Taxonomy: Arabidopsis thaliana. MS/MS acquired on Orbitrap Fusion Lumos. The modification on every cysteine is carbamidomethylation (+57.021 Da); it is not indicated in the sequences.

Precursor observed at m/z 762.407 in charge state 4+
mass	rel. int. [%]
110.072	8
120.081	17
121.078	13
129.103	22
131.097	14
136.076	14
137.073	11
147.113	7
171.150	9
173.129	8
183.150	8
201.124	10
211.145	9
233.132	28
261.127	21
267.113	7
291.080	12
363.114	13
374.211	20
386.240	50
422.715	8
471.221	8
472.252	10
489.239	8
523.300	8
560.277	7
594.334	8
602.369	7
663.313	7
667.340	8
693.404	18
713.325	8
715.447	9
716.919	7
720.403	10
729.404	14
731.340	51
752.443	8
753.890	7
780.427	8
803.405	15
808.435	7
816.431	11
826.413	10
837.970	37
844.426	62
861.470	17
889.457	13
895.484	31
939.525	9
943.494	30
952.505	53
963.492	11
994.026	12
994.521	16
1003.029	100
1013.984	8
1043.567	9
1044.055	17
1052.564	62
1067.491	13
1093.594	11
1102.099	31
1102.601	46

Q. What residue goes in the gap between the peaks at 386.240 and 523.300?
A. That is a gap of 137.060, so it matches histidine (H) (residue mass 137.059).

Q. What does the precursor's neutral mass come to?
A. From (m/z − 1.00728) × 4 we get 3045.599 Da.

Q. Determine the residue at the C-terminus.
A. That is lysine (K).

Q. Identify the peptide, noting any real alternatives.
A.
* M(+15.99)LLDAGGGIVVTNDGNAILRELDVAHPAAK (prob. 99%)

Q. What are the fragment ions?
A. y1 = 147.113; y4 = 386.240; y5 = 523.300; y6 = 594.334; y7 = 693.404; y8 = 808.435; y13++ = 716.919; y14++ = 752.443; y16++ = 837.970; y17++ = 895.484; y18++ = 952.505; y19++ = 1003.029; y20++ = 1052.564; y21++ = 1102.099; b2 = 261.127; b3 = 374.211; b4 = 489.239; b5 = 560.277; b8 = 731.340; b9 = 844.426; b10 = 943.494; y1-H2O = 129.103; y2-NH3 = 201.124; y19-H2O++ = 994.026; y19-NH3++ = 994.521; y20-H2O++ = 1043.567; y20-NH3++ = 1044.055; y21-NH3++ = 1093.594; b8-CH4SO = 667.340; b8-H2O = 713.325; b9-CH4SO = 780.427; b9-H2O = 826.413; a2 = 233.132; a9 = 816.431; imm. H = 110.072; y21++ isotope = 1102.601

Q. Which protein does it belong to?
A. T-complex protein 1 subunit gamma (CCT3, Q84WV1), residues 47 to 76.

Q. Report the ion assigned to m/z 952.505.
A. m/z 952.505 = y18++; the last 18 residues (NDGNAILRELDVAHPAAK), charge 2+.

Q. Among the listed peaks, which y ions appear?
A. y1, y4, y5, y6, y7, y8, y13, y14, y16, y17, y18, y19, y20 and y21.